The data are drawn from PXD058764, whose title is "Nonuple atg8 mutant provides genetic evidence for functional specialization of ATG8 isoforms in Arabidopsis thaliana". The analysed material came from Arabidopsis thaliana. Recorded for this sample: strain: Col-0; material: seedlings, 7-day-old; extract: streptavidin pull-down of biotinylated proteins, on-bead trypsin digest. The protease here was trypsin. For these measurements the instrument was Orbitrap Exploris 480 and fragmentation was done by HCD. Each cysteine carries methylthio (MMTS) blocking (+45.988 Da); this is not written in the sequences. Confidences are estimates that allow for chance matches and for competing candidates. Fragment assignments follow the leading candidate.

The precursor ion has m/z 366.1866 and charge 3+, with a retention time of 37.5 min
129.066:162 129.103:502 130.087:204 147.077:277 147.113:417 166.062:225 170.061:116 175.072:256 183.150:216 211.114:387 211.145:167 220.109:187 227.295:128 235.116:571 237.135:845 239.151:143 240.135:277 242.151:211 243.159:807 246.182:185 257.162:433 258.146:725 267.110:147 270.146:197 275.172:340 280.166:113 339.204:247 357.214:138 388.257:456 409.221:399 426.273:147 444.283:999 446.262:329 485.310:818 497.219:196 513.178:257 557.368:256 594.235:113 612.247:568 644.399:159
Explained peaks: 147.113 y1 +K, 275.172 y2 +Q, 388.257 y3 +L, 485.310 y4 +P, 243.159 y4++, 237.135 b2 +VH, 497.219 b4 +EM, 612.247 b5 +D, 129.103 y1-H2O, 130.087 y1-NH3, 257.162 y2-H2O, 258.146 y2-NH3, 594.235 b5-H2O, 183.150 PL-CO internal, 211.145 PL internal, 242.151 LQ internal, 267.110 HE internal, 339.204 PLQ internal, 513.178 HEMD internal
ID: VHEMDPLQK (0.99)
PTMs: none
Precursor mass error: -0.3 ppm
Matched intensity: 58%
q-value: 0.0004
Order not shown by the fragments: V1-H2, E3-M4